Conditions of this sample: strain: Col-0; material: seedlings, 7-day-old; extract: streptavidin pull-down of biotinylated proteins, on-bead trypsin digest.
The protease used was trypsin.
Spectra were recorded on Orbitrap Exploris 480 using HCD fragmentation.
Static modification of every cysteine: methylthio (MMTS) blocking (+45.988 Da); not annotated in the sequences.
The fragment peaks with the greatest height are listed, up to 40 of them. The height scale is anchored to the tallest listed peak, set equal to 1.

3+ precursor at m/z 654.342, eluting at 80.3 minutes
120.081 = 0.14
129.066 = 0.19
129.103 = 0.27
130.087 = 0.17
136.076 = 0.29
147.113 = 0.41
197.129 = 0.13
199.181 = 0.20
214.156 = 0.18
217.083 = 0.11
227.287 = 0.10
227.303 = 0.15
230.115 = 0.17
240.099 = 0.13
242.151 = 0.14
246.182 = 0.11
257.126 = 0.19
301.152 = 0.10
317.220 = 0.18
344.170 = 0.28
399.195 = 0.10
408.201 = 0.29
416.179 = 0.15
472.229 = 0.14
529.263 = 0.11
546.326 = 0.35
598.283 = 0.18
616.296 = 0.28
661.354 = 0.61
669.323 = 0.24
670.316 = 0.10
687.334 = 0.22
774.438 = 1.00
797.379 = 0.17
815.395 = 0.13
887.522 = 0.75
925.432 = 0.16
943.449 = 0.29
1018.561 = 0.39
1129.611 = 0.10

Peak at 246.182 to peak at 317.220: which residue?
The peaks are 71.038 apart, matching alanine (A) with residue mass 71.037.

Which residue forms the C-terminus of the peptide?
Lysine (K)

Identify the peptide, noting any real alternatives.
1. QLSETGAQQMLLDTQAVK, 0.90

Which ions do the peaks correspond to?
129.066 (int GA); 129.103 (y1-H2O); 130.087 (y1-NH3); 147.113 (y1); 214.156 (a2); 217.083 (int SE); 230.115 (int TQ); 242.151 (b2); 246.182 (y2); 257.126 (int QQ); 301.152 (int TQA); 317.220 (y3); 416.179 (int DTQA); 546.326 (y5); 598.283 (b6-H2O); 616.296 (b6); 661.354 (y6); 669.323 (b7-H2O); 687.334 (b7); 774.438 (y7); 797.379 (b8-H2O); 815.395 (b8); 887.522 (y8); 925.432 (b9-H2O); 943.449 (b9); 1018.561 (y9)

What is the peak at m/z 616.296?
The peak at m/z 616.296 is assigned to b6, which represents the first 6 residues (QLSETG), charge 1+.

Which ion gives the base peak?
The signal at m/z 774.438 is annotated y7: the last 7 residues (LDTQAVK), charge 1+.

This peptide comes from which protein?
Vacuolar protein sorting-associated protein 53 A (VPS53, Q0WQF4), residues 644 to 661; it is shared, with other genes numbering 3.

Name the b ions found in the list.
b2, b6, b7, b8 and b9.